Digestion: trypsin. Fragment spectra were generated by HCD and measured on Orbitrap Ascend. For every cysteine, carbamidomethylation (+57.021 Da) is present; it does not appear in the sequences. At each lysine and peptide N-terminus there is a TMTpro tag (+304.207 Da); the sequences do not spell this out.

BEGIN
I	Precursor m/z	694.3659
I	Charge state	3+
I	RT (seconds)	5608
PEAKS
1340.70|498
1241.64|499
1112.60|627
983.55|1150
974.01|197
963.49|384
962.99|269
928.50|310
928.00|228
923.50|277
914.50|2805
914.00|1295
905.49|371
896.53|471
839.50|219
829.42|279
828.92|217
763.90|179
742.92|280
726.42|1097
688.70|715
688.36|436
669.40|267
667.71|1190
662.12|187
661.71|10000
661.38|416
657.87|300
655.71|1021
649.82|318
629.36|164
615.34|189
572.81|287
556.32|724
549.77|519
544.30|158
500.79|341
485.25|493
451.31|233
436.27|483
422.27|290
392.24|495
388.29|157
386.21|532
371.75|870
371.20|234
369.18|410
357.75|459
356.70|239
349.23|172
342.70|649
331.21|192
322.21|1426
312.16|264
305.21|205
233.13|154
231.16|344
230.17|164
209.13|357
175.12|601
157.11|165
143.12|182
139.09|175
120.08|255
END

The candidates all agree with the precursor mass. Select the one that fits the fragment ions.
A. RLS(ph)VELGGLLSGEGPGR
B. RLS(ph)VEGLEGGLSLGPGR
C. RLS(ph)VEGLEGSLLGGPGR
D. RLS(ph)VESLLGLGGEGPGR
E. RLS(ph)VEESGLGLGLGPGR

Option E. How many b and y ions match? 8 for A, 8 for B, 10 for C, 8 for D and 15 for E.

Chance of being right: 0.99
Ion assignments: 661.71 is parent-H3PO4+++, 322.21 is b3-H3PO4++, 983.55 is y11, 726.42 is y8, 371.75 is b4-H3PO4++, 556.32 is y6, 688.70 is parent-NH3+++, 1112.60 is y12, 175.12 is y1, 386.21 is y4, 549.77 is b6++, 1241.64 is y13, 1340.70 is y14, 485.25 is b5++, 436.27 is b5-H3PO4++, 896.53 is y10, 688.36 is parent-H2O+++, 369.18 is y4-NH3, 231.16 is b1++, 500.79 is b6-H3PO4++, 657.87 is b10-H3PO4++, 572.81 is b8-H3PO4++, 742.92 is b12-H3PO4++, 669.40 is y7, 312.16 is y3-NH3, 371.20 is b3++, 839.50 is y9, 305.21 is cleaved tag, 157.11 is y1-H2O, 629.36 is b9-H3PO4++, 544.30 is b7-H3PO4++